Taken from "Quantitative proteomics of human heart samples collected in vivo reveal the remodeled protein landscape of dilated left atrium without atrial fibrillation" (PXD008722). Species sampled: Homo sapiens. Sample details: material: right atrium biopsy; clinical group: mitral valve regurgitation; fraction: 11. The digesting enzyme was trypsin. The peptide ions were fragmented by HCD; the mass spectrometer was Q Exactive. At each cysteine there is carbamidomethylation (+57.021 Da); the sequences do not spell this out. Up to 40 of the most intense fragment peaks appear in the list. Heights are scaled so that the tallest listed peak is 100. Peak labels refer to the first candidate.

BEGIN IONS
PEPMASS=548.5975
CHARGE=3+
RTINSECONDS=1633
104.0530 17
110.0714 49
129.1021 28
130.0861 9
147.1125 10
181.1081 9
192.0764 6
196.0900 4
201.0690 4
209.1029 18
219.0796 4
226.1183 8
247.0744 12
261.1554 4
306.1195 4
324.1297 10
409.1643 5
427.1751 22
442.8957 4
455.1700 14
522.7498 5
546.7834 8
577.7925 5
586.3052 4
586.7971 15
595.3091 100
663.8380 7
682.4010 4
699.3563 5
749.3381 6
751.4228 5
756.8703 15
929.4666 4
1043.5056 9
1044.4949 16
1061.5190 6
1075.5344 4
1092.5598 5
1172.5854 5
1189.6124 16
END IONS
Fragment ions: [(147.1125, "y(1) +K"), (261.1554, "y(2) +N"), (1092.5598, "y(9)"), (546.7834, "y(9)^2"), (1189.6124, "y(10) +P"), (595.3091, "y(10)^2"), (663.8380, "y(11)^2 +H"), (442.8957, "y(11)^3"), (699.3563, "y(12)^2 +A"), (756.8703, "y(13)^2 +D"), (247.0744, "b(2) +MD"), (455.1700, "b(4) +AH"), (749.3381, "b(13)^2"), (129.1021, "y(1)-18"), (130.0861, "y(1)-17"), (1075.5344, "y(9)-17"), (1172.5854, "y(10)-17"), (586.3052, "y(10)-18^2"), (586.7971, "y(10)-17^2"), (219.0796, "a(2)"), (427.1751, "a(4)"), (181.1081, "int. AH-28"), (209.1029, "int. AH"), (324.1297, "int. DAH"), (682.4010, "int. PPRLFA"), (104.0530, "immonium M"), (110.0714, "immonium H")]
Interpretation: MDAHPPRLFACSNK (confident)
Modifications: only the fixed ones; Molecular formula: C70H110N22O20S2; Precursor error: -0.1 ppm; Matched intensity: 84%; Cleavages seen: 7 of 13; Observed mass: 1642.771 Da; Residues the ladder does not order: P6-S12